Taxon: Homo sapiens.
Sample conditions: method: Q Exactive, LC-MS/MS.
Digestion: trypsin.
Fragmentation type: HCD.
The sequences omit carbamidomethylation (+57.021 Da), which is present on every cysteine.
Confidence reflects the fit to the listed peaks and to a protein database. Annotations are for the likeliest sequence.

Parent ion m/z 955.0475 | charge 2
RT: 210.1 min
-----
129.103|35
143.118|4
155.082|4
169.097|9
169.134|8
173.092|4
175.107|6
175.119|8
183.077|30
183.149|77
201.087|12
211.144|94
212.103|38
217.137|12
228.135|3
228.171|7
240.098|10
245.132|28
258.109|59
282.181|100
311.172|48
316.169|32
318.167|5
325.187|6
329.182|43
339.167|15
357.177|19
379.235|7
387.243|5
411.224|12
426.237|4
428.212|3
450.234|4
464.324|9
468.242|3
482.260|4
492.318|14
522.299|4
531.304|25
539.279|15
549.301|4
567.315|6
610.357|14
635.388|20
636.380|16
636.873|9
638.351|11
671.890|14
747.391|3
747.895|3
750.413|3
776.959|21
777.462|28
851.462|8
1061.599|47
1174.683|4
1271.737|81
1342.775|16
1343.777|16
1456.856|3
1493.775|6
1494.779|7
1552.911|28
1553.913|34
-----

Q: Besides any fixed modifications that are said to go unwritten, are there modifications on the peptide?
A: None.

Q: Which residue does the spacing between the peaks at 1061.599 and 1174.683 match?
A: gap=113.084; residue=leucine or isoleucine (L/I); residue mass=113.084

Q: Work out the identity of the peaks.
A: 175.119 is y1; 635.388 is y5; 750.413 is y6; 851.462 is y7; 1061.599 is y9; 531.304 is y9²⁺; 1174.683 is y10; 1271.737 is y11; 1342.775 is y12; 671.890 is y12²⁺; 1552.911 is y14; 776.959 is y14²⁺; 201.087 is b2; 258.109 is b3; 357.177 is b4; 567.315 is b6; 638.351 is b7; 522.299 is y9-H2O²⁺; 183.077 is b2-H2O; 240.098 is b3-H2O; 339.167 is b4-H2O; 549.301 is b6-H2O; 173.092 is a2; 329.182 is a4; 610.357 is a7; 228.135 is AGV internal; 282.181 is PLA internal; 325.187 is AGVP internal; 379.235 is PLAP internal; 492.318 is PLAPL internal; 777.462 is y14²⁺ M+1; 1343.777 is y12 M+1; 1553.913 is y14 M+1

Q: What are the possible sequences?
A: EAGVPLAPLPLTDSFLLR
Confidence in the match: secure

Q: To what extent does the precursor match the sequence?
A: Taking 955.0433 as the calculated m/z, the error equals +4.4 ppm.

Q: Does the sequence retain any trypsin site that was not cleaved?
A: None.

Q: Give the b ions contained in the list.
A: b2, b3, b4, b6 and b7.

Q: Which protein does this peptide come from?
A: Alpha-tocopherol transfer protein (TTPA, P49638), residues 37 to 54.